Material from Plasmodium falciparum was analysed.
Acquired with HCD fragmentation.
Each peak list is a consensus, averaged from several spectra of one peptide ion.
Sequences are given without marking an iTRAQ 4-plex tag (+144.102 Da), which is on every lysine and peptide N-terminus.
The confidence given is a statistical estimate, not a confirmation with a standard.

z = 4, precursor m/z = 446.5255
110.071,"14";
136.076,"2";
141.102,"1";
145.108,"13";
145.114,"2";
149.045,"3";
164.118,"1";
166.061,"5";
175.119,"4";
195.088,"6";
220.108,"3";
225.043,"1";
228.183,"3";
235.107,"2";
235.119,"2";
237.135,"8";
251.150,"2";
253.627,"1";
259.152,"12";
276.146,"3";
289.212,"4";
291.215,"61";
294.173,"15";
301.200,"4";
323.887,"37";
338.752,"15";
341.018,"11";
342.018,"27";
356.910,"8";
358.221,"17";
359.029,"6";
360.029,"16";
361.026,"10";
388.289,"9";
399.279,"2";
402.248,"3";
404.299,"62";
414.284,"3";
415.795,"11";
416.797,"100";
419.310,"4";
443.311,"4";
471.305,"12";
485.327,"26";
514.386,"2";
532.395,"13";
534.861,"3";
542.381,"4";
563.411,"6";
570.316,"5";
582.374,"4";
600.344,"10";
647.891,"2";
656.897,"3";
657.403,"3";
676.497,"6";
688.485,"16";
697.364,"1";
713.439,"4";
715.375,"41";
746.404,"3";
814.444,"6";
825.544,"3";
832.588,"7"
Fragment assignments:
y1 291.215
y2 563.411
y3 676.497
y3++ 338.752
y4++ 388.289
y5 832.588
y5++ 416.797
y6++ 485.327
y6+++ 323.887
y7++ 534.861
y7+++ 356.910
y9++ 656.897
y10++ 713.439
b1 259.152
b2 358.221
b3 471.305
b4 600.344
b5 715.375
b6 814.444
y9-H2O++ 647.891
b5-H2O 697.364
a3 443.311
internal HG 195.088
internal VH 237.135
internal GVLK 542.381
imm. H 110.071
intact tag 145.108
y9++ iso1 657.403
Suggested sequence: NVLEDVHGVLKK
Confidence: high, 99%
Modifications: only the fixed ones
Share of listed intensity explained: 63%
Order taken from the database: none